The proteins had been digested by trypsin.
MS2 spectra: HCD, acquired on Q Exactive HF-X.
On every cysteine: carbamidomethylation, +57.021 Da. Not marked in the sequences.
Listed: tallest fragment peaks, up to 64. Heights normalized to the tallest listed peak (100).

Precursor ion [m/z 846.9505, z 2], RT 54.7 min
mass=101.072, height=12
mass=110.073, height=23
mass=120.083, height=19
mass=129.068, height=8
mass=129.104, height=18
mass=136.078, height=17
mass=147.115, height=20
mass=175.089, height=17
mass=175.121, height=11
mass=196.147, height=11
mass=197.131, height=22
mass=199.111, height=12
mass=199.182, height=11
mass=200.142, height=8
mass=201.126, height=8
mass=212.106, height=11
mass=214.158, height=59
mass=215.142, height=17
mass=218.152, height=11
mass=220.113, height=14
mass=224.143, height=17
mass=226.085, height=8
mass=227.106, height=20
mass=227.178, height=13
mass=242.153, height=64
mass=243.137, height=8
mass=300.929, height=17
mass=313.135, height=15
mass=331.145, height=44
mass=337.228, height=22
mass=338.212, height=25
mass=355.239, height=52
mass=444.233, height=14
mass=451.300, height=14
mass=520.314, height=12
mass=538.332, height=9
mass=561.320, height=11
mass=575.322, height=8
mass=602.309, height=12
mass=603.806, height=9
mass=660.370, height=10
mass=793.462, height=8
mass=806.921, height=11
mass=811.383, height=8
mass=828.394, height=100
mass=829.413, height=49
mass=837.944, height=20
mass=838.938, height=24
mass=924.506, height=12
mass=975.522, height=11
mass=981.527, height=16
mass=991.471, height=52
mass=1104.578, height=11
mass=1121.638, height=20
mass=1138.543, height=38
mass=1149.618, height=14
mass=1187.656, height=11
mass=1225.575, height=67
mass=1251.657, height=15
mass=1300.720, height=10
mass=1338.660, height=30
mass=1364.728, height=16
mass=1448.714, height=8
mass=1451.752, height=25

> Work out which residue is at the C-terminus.
R (arginine).

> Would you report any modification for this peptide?
Nope.

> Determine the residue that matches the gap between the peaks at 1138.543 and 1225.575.
That is a gap of 87.032, so it matches serine (S) (residue mass 87.032).

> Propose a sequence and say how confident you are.
QILLSFYPENQNAR
Certainty: confident, 99%

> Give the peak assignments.
a1 at 101.072, imm F at 120.083, imm Y at 136.078, y1 at 175.121, int PE-28 at 199.111, int IL-28 at 199.182, int LS at 201.126, a2 at 214.158, b2-18 at 224.143, int PE at 227.106, int IL at 227.178, b2 at 242.153, b3-18 at 337.228, b3-17 at 338.212, b3 at 355.239, b4-17 at 451.300, b5-17 at 538.332, y5 at 602.309, y7-17 at 811.383, precursor-18^2+ at 837.944, y8 at 991.471, y9 at 1138.543, y10 at 1225.575, y11 at 1338.660, y12 at 1451.752

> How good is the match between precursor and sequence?
Taking 846.9388 as the calculated m/z, the error equals +13.8 ppm.